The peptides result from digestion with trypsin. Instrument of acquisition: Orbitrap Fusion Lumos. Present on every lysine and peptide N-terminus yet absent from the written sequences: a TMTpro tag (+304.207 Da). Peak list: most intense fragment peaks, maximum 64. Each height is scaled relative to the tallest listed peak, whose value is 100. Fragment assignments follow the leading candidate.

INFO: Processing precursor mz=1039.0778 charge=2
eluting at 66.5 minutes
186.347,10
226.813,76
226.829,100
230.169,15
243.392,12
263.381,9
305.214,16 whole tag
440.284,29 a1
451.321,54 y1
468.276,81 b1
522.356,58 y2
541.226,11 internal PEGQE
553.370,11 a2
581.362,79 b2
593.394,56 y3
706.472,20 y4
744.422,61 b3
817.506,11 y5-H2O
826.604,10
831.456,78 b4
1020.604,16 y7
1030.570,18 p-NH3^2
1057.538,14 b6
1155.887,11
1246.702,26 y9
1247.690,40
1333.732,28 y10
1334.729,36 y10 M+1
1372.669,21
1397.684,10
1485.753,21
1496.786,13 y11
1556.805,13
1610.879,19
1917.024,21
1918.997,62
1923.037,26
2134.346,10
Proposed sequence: YLYSPEGQEIAAK - 99%
Formula: C83[13C]14H151N17[15N]4O28; Calculated mass: 2076.1389 Da; Error: +1.1 ppm; Cleavages seen: 9 of 12